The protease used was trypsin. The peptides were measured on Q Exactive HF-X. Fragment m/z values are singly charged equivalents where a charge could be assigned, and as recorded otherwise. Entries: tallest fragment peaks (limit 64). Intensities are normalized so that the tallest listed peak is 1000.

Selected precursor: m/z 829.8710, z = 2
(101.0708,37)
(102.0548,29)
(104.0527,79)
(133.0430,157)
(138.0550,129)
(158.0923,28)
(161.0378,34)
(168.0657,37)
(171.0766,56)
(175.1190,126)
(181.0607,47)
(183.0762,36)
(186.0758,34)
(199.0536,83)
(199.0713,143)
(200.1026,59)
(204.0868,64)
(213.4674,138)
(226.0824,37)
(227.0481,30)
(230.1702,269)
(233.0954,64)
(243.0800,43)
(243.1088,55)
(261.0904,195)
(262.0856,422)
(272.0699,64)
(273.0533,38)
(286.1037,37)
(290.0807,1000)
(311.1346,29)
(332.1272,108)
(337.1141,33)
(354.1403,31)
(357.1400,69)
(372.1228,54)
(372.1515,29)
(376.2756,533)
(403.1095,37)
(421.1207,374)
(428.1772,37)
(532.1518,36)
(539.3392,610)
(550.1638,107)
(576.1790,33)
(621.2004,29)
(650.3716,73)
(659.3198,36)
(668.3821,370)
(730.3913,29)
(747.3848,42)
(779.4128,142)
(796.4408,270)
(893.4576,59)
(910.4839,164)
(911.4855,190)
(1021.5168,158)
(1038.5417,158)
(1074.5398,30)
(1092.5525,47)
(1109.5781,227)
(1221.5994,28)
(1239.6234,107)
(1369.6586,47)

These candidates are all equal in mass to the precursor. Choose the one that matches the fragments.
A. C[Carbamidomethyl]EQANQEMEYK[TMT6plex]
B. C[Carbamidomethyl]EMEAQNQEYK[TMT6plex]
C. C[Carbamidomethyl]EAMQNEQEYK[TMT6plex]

Option B: C[Carbamidomethyl]EMEAQNQEYK[TMT6plex].

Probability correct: 99%
Peak labels:
290.0807,b2
539.3392,y2
376.2756,y1
262.0856,a2
421.1207,b3
668.3821,y3
796.4408,y4
230.1702,tag ion
1109.5781,y7
261.0904,int. EM
911.4855,y5 isotope
910.4839,y5
1021.5168,y6-NH3
1038.5417,y6
133.0430,a1
779.4128,y4-NH3
332.1272,int. MEA
550.1638,b4
104.0527,immonium M
650.3716,y3-H2O
233.0954,int. EM-CO
272.0699,b2-H2O
893.4576,y5-NH3
200.1026,int. AQ
243.1088,int. QN
1369.6586,y9
1092.5525,y7-NH3
243.0800,int. EM-H2O
101.0708,immonium Q
403.1095,b3-H2O
532.1518,b4-H2O
354.1403,int. NQE-H2O
372.1515,int. NQE
102.0548,immonium E
621.2004,b5
1221.5994,y8-NH3